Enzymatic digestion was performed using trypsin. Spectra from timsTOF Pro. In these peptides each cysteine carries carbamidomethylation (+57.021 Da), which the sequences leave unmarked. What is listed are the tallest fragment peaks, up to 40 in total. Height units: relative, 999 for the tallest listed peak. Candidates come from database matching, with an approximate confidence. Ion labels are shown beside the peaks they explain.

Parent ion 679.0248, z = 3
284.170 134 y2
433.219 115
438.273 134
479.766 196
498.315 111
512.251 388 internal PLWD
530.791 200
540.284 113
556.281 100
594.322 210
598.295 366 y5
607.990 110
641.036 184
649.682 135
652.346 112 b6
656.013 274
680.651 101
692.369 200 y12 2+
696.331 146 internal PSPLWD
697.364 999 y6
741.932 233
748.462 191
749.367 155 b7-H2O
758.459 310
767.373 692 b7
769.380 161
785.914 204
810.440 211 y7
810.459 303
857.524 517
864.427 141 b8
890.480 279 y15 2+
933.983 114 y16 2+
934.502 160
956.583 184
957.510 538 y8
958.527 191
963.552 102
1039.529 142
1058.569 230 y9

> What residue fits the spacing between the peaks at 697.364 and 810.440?
Peak-to-peak difference 113.076; matches leucine or isoleucine (L/I), residue mass 113.084.

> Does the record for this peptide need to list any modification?
Negative.

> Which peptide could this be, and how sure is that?
#1 APSPLWDPLTFIVNEAHK - secure
Likely interfering peptide: LPIIDPVTNNVVFILTHK, charge 3, m/z 678.40; its peaks: 748.46 b7, 758.46 y6, 857.52 y7, 963.55 b9